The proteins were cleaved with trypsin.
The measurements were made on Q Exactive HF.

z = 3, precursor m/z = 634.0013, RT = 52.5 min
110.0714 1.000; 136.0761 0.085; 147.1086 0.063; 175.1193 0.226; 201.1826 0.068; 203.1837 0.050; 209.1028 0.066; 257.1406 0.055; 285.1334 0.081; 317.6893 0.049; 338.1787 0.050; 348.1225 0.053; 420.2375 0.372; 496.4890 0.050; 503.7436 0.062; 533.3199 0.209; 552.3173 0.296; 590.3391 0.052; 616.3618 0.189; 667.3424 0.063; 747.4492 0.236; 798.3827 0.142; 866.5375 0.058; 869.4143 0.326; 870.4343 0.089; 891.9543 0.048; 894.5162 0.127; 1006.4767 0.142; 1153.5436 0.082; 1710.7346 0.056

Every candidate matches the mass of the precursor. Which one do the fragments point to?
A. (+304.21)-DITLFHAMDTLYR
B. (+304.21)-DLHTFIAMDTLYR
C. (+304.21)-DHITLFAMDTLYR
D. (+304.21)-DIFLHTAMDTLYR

The answer is A.

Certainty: secure, 99%
What each peak is:
imm. H 110.0714
imm. Y 136.0761
y1+ 175.1193
int HA 209.1028
int FH-CO 257.1406
int FH 285.1334
y2+ 338.1787
int MDT 348.1225
b1+ 420.2375
y8++ 503.7436
b2+ 533.3199
y4+ 552.3173
b3-H2O+ 616.3618
y5+ 667.3424
b4+ 747.4492
y6+ 798.3827
y7+ 869.4143
b5+ 894.5162
y8+ 1006.4767
y9+ 1153.5436